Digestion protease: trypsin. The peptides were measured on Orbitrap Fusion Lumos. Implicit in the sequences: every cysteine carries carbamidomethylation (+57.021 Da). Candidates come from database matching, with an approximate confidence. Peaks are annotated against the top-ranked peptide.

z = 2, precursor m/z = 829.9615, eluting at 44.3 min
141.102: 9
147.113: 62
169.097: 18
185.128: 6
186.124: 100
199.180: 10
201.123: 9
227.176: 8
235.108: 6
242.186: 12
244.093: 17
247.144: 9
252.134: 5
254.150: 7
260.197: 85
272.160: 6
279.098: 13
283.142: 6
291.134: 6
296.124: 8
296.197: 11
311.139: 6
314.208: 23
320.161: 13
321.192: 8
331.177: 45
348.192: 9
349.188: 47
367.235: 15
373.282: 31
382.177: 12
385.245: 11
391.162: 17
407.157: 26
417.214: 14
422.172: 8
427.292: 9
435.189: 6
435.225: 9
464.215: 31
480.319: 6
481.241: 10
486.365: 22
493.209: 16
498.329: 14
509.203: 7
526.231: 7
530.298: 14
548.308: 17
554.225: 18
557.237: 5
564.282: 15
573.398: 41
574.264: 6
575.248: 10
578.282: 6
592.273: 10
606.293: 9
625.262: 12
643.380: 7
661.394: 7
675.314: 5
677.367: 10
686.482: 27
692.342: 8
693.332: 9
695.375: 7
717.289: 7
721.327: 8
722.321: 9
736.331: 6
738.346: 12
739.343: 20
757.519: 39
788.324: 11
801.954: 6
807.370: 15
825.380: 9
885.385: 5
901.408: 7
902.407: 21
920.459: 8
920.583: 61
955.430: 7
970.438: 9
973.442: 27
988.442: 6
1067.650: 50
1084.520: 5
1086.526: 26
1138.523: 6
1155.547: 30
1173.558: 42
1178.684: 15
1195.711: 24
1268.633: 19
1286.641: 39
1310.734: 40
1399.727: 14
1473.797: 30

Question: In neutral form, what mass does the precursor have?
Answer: Taking the proton mass 1.00728 off the m/z and then multiplying by 2 gives 1657.908 Da.

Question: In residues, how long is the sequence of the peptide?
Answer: A total of 14 residues.

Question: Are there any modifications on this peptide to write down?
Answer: No, none.

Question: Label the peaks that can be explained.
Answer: 147.113 [y1+ +K], 260.197 [y2+ +L], 373.282 [y3+ +I], 486.365 [y4+ +L], 573.398 [y5+ +S], 686.482 [y6+ +L], 757.519 [y7+ +A], 920.583 [y8+ +Y], 1067.650 [y9+ +F], 1195.711 [y10+ +Q], 1310.734 [y11+ +D], 1473.797 [y12+ +Y], 186.124 [b2+ +GK], 349.188 [b3+ +Y], 464.215 [b4+ +D], 592.273 [b5+ +Q], 739.343 [b6+ +F], 902.407 [b7+ +Y], 973.442 [b8+ +A], 1086.526 [b9+ +L], 1173.558 [b10+ +S], 1286.641 [b11+ +L], 1399.727 [b12+ +I], 242.186 [y2-H2O+], 1178.684 [y10-NH3+], 169.097 [b2-NH3+], 331.177 [b3-H2O+], 574.264 [b5-H2O+], 575.248 [b5-NH3+], 721.327 [b6-H2O+], 722.321 [b6-NH3+], 885.385 [b7-NH3+], 955.430 [b8-H2O+], 1155.547 [b10-H2O+], 578.282 [b10-H2O++], 1268.633 [b11-H2O+], 321.192 [a3+], 564.282 [a5+], 185.128 [internal AL], 199.180 [internal LI-CO], 201.123 [internal LS], 227.176 [internal LI], 235.108 [internal YA], 244.093 [internal DQ], 254.150 [internal ALS-H2O], 272.160 [internal ALS], 279.098 [internal YD], 283.142 [internal FY-CO], 296.197 [internal LSL-H2O], 311.139 [internal FY], 314.208 [internal LSL], 348.192 [internal YAL], 382.177 [internal FYA], 385.245 [internal ALSL], 391.162 [internal DQF], 407.157 [internal YDQ], 427.292 [internal LSLI], 435.225 [internal YALS], 554.225 [internal YDQF]

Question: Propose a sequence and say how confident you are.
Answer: GKYDQFYALSLILK (prob. 99%)